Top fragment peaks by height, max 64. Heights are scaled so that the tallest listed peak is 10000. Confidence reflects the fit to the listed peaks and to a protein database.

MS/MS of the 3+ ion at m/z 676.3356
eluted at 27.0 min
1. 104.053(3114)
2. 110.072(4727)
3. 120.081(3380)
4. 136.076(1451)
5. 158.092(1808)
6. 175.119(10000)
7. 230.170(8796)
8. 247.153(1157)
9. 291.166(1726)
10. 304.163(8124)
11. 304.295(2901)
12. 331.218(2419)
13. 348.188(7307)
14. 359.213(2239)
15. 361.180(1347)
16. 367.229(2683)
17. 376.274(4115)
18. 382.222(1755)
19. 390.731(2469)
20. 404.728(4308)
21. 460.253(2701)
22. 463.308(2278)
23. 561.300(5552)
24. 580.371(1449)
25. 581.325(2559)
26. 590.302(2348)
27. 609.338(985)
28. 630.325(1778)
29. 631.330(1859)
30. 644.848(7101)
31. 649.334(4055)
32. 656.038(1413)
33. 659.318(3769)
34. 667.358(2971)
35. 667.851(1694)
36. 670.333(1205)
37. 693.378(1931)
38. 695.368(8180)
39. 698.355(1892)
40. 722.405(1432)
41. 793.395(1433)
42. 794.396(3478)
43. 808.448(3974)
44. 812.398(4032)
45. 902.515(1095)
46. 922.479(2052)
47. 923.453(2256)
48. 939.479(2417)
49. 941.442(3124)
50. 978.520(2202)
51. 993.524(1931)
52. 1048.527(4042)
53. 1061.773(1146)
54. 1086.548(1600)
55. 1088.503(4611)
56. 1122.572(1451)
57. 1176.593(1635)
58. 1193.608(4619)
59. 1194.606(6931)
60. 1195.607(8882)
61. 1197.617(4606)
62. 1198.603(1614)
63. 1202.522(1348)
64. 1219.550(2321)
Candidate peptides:
  (+229.16)-HVDNIMFENHTVADR (0.99)
Modified residues: a TMT 6/10/11-plex tag on the N-terminus
Calculated monoisotopic mass: 2025.9893 Da
Error: -2.2 ppm
Matched intensity: 48%
Backbone bonds with an ion: 12 of 14
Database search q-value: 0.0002
Species: Rattus norvegicus
Stretches of unproven order: V2-D3, A13-D14
Labelled peaks:
1. 104.053(3114) M immonium
2. 110.072(4727) H immonium
3. 120.081(3380) F immonium
4. 136.076(1451) ?
5. 158.092(1808) y1-NH3
6. 175.119(10000) y1
7. 230.170(8796) whole tag
8. 247.153(1157) ?
9. 291.166(1726) b3^2
10. 304.163(8124) ?
11. 304.295(2901) ?
12. 331.218(2419) ?
13. 348.188(7307) b4^2
14. 359.213(2239) ?
15. 361.180(1347) y3
16. 367.229(2683) b1
17. 376.274(4115) ?
18. 382.222(1755) ?
19. 390.731(2469) ?
20. 404.728(4308) b5^2
21. 460.253(2701) y4
22. 463.308(2278) ?
23. 561.300(5552) y5
24. 580.371(1449) ?
25. 581.325(2559) b3
26. 590.302(2348) ?
27. 609.338(985) ?
28. 630.325(1778) ?
29. 631.330(1859) ?
30. 644.848(7101) ?
31. 649.334(4055) ?
32. 656.038(1413) ?
33. 659.318(3769) ?
34. 667.358(2971) ?
35. 667.851(1694) ?
36. 670.333(1205) precursor-H2O^3
37. 693.378(1931) ?
38. 695.368(8180) b4
39. 698.355(1892) y6
40. 722.405(1432) ?
41. 793.395(1433) ?
42. 794.396(3478) y7-H2O
43. 808.448(3974) b5
44. 812.398(4032) y7
45. 902.515(1095) ?
46. 922.479(2052) ?
47. 923.453(2256) ?
48. 939.479(2417) b6
49. 941.442(3124) y8
50. 978.520(2202) ?
51. 993.524(1931) ?
52. 1048.527(4042) ?
53. 1061.773(1146) ?
54. 1086.548(1600) b7
55. 1088.503(4611) y9
56. 1122.572(1451) ?
57. 1176.593(1635) ?
58. 1193.608(4619) ?
59. 1194.606(6931) ?
60. 1195.607(8882) ?
61. 1197.617(4606) ?
62. 1198.603(1614) ?
63. 1202.522(1348) y10-NH3
64. 1219.550(2321) y10

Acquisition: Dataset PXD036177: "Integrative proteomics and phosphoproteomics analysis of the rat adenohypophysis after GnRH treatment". The sample derives from Rattus norvegicus. The sample: material: adenohypophysis; multiplexed conditions: negative control and GnRH (gonadorelin) treated. Proteins were proteolysed with trypsin. Setup: Q Exactive HF, HCD.